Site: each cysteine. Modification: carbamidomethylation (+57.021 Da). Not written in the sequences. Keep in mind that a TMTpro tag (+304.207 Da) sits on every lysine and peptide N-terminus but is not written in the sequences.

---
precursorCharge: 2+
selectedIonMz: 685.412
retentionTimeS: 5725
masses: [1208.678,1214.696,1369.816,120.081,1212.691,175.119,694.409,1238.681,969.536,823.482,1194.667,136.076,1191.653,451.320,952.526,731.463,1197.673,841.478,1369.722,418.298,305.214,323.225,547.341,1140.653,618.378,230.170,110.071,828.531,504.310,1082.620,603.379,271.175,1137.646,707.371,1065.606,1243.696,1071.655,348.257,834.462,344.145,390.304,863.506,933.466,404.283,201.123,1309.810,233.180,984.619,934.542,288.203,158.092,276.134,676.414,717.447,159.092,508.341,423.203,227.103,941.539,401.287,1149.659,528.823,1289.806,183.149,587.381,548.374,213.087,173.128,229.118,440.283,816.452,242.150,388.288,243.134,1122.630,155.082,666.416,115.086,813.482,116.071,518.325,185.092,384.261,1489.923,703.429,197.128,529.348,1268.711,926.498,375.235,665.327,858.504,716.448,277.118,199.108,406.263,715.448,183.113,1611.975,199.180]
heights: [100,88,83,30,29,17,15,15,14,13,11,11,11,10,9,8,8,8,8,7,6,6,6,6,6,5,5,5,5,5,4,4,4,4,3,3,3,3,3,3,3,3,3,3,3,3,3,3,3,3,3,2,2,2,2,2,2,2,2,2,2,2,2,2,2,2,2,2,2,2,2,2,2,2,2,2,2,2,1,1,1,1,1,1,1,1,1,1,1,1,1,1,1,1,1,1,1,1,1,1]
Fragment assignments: 120.081 (imm. F), 158.092 (y1-NH3), 175.119 (y1), 271.175 (y2-NH3), 288.203 (y2), 305.214 (whole tag), 384.261 (y3-NH3), 390.304 (a1), 401.287 (y3), 418.298 (b1), 423.203 (int. FFQ), 529.348 (y4), 547.341 (b2), 666.416 (a3), 676.414 (y5), 694.409 (b3), 813.482 (a4), 823.482 (y6), 841.478 (b4), 941.539 (a5), 952.526 (y7), 969.536 (b5), 1082.620 (b6), 1369.816 (precursor)
Proposed peptides:
#1 IEFFQLLR - firm, 99%
Formula: C60[13C]7H105N13[15N]2O15
Theoretical neutral mass: 1368.8090 Da
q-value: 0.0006
Protein: Interferon-induced, double-stranded RNA-activated protein kinase (Eif2ak2, Q63184)
Protein positions: 453-460
Taxon: Rattus norvegicus

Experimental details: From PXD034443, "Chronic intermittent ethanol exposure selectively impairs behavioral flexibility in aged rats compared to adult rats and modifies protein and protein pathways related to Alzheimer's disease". Species of origin: Rattus norvegicus. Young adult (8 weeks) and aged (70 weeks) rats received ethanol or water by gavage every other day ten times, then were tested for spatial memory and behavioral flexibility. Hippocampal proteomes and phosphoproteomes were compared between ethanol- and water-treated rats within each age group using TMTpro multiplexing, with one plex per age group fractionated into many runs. The digest was prepared with trypsin. The instrument used was Q Exactive HF.